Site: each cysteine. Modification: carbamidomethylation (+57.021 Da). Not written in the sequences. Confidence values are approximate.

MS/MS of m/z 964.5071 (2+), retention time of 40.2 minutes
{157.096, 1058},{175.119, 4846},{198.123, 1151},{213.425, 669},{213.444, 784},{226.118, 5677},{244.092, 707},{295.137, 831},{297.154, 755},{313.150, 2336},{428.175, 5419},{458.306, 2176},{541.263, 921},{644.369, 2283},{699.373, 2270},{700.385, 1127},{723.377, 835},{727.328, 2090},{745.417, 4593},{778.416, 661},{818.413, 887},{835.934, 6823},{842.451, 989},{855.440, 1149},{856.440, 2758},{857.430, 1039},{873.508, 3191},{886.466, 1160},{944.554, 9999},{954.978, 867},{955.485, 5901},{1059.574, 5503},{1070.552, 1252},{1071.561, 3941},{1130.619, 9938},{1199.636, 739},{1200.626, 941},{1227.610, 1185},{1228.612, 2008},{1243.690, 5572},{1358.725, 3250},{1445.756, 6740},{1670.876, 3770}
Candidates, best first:
- GVTPQSDIADAKTGEVIAR (very high, 99%)
Mods: none | Formula: C81H138N24O30 | Precursor error: -0.7 ppm | Matched intensity: 78% | Backbone bonds with an ion: 13 of 18
Peaks accounted for: y9 at 944.554; y11 at 1130.619; y16^2 at 835.934; y14 at 1445.756; precursor-H2O^2 at 955.485; int(PQ) at 226.118; y12 at 1243.690; y10 at 1059.574; int(PQSD) at 428.175; y1 at 175.119; y7 at 745.417; y16 at 1670.876; y13 at 1358.725; y8 at 873.508; int(PQS) at 313.150; y6 at 644.369; y4 at 458.306; y17^2 at 886.466; int(PQ-CO) at 198.123; b2 at 157.096; int(PQSDI) at 541.263; y14^2 at 723.377; int(PQS-H2O) at 295.137; y15-H2O^2 at 778.416

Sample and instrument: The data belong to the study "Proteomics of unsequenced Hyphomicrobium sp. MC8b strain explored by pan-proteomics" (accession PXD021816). The sample was obtained from Hyphomicrobium sp. MC8b. Differential label-free shotgun proteomics of the unsequenced dichloromethane-degrading bacterium Hyphomicrobium sp. MC8b grown with dichloromethane or methanol as sole carbon source (five biological replicates each in the study), searched against a pan-proteome database of 13 Hyphomicrobium genomes. The aim was to identify proteins needed for dichloromethane degradation, notably the DcmA dehalogenase. Proteins were subjected to digestion with trypsin. Spectrometer: Q Exactive HF.